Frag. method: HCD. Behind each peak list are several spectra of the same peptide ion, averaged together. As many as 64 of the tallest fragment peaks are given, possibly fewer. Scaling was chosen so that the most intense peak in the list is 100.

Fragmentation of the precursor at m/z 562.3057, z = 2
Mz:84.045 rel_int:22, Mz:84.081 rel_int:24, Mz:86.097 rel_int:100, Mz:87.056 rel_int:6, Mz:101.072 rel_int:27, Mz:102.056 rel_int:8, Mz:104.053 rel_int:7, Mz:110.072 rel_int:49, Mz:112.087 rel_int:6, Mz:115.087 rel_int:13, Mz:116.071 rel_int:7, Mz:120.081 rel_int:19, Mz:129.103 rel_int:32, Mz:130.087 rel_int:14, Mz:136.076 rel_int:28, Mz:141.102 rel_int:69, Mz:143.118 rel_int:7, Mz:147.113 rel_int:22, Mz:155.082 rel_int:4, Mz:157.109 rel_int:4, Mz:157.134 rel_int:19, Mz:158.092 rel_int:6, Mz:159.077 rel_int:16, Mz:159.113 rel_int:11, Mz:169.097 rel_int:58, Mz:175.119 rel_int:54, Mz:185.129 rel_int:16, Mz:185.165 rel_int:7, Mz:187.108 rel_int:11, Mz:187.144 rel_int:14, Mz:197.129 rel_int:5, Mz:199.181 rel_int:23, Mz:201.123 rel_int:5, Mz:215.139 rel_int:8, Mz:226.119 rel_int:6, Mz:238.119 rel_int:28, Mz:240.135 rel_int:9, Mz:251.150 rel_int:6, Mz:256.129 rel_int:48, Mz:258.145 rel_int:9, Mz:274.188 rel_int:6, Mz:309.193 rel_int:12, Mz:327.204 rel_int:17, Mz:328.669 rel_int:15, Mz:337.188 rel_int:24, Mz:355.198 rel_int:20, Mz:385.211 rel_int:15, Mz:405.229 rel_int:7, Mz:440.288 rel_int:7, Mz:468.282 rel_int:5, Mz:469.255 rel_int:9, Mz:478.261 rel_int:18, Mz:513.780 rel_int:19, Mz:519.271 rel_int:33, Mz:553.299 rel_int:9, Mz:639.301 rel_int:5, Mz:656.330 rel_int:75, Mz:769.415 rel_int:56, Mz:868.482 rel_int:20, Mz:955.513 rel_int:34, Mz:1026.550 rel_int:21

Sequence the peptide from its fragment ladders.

Precursor m/z 562.3057, charge 2+, neutral mass 1122.597 Da.

y series, read from the C-terminus, starting from water plus a proton (19.018):
y1 175.119: +156.101 = R
y2 274.188: +99.069 = V
y3 405.229: +131.041 = M
y4 519.271: +114.042 = N
y5 656.330: +137.059 = H
y6 769.415: +113.085 = L/I
y7 868.482: +99.067 = V
y8 955.513: +87.031 = S
y9 1026.550: +71.037 = A
From the end of the y ladder to the whole peptide (MH+): 97.05 = P

b series, read from the N-terminus, starting from a proton (1.007):
b2 169.097: +168.090 = possibly A + P (order not shown)
b3 256.129: +87.032 = S
b4 355.198: +99.069 = V
b5 468.282: +113.084 = L/I

Match: PASVLHNMVR, calculated mass 1122.597 Da. The steps do not tell L from I, so the letters chosen there are not shown by the ladders.

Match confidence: firm
Fragment matches: 86.097 Imm-L/I, 656.330 y5, 141.102 a2, 169.097 b2, 769.415 y6, 175.119 y1, 110.072 Imm-H, 256.129 b3, 955.513 y8, 519.271 y4, 238.119 b3-H2O, 337.188 b4-H2O, 1026.550 y9, 355.198 b4, 868.482 y7, 513.780 y9++, 478.261 y8++, 327.204 a4, 159.077 internal AS, 328.669 y5++, 385.211 y6++, 187.108 internal SV, 159.113 internal SV-CO, 553.299 parent-H2O++, 469.255 y8-H2O++, 258.145 internal ASV, 240.135 internal ASV-H2O, 440.288 a5, 405.229 y3, 104.053 Imm-M, 158.092 y1-NH3, 274.188 y2, 112.087 Imm-R-NH3, 87.056 Imm-N, 251.150 internal LH, 468.282 b5, 639.301 y5-NH3, 157.109 y1-H2O